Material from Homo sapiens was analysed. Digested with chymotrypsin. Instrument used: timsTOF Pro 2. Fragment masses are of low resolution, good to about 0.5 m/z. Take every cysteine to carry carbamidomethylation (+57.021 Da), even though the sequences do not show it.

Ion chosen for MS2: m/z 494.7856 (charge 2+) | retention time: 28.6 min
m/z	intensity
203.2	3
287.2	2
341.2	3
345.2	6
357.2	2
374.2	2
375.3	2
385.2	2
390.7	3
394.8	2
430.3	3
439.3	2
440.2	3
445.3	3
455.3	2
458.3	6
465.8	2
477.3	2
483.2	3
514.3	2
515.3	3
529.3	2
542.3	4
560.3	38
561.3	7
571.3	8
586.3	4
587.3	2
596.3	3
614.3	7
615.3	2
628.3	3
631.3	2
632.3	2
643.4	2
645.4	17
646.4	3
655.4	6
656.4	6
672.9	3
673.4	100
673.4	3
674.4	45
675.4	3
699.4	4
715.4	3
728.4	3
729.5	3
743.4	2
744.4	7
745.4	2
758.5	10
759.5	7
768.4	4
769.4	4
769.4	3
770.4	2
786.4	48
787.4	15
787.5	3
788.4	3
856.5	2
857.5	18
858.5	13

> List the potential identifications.
#1 SKSAADIIAL | 99%

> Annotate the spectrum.
203.2 = y2; 357.2 = b4-NH3; 374.2 = b4; 445.3 = b5; 542.3 = b6-H2O; 560.3 = b6; 561.3 = b6 M+1; 645.4 = a7; 655.4 = b7-H2O; 673.4 = b7; 758.5 = a8; 768.4 = b8-H2O; 786.4 = b8; 787.4 = b8 M+1; 857.5 = b9